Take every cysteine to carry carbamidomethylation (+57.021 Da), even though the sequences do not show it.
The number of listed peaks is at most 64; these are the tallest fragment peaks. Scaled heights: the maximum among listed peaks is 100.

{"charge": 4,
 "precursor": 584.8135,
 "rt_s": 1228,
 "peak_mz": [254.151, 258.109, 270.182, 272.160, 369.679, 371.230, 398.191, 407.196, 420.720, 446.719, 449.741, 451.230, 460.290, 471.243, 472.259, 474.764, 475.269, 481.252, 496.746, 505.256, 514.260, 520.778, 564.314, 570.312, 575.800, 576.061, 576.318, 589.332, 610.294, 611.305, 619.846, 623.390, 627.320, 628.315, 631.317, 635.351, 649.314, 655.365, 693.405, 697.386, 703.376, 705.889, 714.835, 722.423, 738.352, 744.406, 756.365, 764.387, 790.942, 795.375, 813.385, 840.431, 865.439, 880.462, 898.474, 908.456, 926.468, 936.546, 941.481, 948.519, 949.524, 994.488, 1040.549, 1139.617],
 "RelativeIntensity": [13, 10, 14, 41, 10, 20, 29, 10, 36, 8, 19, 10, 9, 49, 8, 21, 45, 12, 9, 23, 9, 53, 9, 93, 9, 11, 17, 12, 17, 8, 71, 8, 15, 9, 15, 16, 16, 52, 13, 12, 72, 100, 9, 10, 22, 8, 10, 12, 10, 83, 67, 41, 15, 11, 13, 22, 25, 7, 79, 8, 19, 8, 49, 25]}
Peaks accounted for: y4 (460.290), y5 (589.332), y6 (703.376), y7 (840.431), y7^2 (420.720), y8 (941.481), y8^2 (471.243), y9 (1040.549), y9^2 (520.778), y10 (1139.617), y10^2 (570.312), y11^2 (619.846), y12^2 (655.365), y13^2 (705.889), y15^2 (790.942), b6 (756.365), b7 (813.385), b7^2 (407.196), b8 (926.468), b9^2 (514.260), b4-H2O (481.252), b5-H2O (610.294), b6-H2O (738.352), b6-H2O^2 (369.679), b7-H2O (795.375), b7-H2O^2 (398.191), b8-H2O (908.456), b9-H2O^2 (505.256), a8 (898.474), int GIT-H2O (254.151), int EQ (258.109), int AVV (270.182), int GIT (272.160), int TAVV (371.230)
Best match: EVNREQGITAVVVTHNETLAR (confidence 99%)
Theoretical neutral mass: 2335.2244 Da
Bonds covered: 12 of 20
Organism: Myxococcus xanthus
Measured neutral mass: 2335.225 Da
Order not shown by the fragments: E1-Q6, T18-R21

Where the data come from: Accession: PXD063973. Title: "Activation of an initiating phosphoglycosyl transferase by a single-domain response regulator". Species of origin: Myxococcus xanthus DK 1622. Experimental condition: strain: DK1622 background; material: cells. The protein sample was treated with trypsin for digestion. Data were collected with HCD fragmentation on Orbitrap Exploris 480.